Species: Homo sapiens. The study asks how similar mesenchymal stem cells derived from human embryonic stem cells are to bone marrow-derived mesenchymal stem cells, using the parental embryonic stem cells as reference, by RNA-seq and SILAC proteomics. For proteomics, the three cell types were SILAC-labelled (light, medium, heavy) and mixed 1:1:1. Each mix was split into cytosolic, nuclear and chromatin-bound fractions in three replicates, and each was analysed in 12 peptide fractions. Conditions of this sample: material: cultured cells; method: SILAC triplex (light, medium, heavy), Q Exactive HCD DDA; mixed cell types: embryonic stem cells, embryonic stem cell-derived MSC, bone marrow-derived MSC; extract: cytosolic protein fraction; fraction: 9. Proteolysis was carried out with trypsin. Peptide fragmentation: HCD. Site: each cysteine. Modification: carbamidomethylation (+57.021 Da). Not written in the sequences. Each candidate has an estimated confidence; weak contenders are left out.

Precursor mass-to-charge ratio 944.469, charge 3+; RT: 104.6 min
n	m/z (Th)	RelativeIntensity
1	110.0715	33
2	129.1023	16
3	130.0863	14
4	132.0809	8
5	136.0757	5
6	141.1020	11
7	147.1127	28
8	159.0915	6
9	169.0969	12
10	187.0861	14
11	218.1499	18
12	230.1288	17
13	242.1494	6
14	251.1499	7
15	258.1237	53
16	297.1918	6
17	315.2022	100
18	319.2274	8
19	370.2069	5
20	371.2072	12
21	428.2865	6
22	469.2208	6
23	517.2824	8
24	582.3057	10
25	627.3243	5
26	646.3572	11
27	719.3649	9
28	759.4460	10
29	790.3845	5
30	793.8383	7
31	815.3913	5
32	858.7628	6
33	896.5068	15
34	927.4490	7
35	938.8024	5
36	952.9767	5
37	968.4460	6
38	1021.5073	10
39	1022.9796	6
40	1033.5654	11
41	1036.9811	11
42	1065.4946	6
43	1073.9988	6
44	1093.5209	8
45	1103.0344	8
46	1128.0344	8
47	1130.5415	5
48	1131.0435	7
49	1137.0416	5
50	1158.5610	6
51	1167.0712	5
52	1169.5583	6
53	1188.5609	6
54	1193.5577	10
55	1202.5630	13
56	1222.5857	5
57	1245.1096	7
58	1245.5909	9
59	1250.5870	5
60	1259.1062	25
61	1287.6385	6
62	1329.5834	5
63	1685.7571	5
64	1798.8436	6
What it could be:
1) AWLQQYHNQCQEVLHHISMIPAK 99%
Modifications: only the fixed ones; Matched intensity: 85%; Backbone bonds with an ion: 19 of 22; Protein match: Zinc phosphodiesterase ELAC protein 2 (ELAC2, Q9BQ52); Species: Homo sapiens; Observed mass: 2830.385 Da
Matched peaks: 147.1127 (y(1)), 218.1499 (y(2)), 315.2022 (y(3)), 428.2865 (y(4)), 646.3572 (y(6)), 759.4460 (y(7)), 896.5068 (y(8)), 1033.5654 (y(9)), 517.2824 (y(9)++), 952.9767 (y(16)++), 1021.5073 (y(17)++), 1103.0344 (y(18)++), 1167.0712 (y(19)++), 1287.6385 (y(21)++), 858.7628 (y(21)+++), 258.1237 (b(2)), 371.2072 (b(3)), 627.3243 (b(5)), 790.3845 (b(6)), 927.4490 (b(7)), 1169.5583 (b(9)), 1329.5834 (b(10)), 793.8383 (b(12)++), 1685.7571 (b(13)), 1798.8436 (b(14)), 968.4460 (b(15)++), 1036.9811 (b(16)++), 1093.5209 (b(17)++), 1137.0416 (b(18)++), 1202.5630 (b(19)++), 1259.1062 (b(20)++), 129.1023 (y(1)-H2O), 130.0863 (y(1)-NH3), 297.1918 (y(3)-H2O), 1158.5610 (y(19)-NH3++), 1222.5857 (y(20)-NH3++), 1128.0344 (b(18)-H2O++), 1193.5577 (b(19)-H2O++), 1250.5870 (b(20)-NH3++), 230.1288 (a(2)), 938.8024 (precursor-NH3+++), 141.1020 (internal PA-CO), 169.0969 (internal PA), 242.1494 (internal LQ), 251.1499 (internal LH), 370.2069 (internal LQQ), 469.2208 (internal HISM), 110.0715 (immonium H), 136.0757 (immonium Y), 159.0915 (immonium W)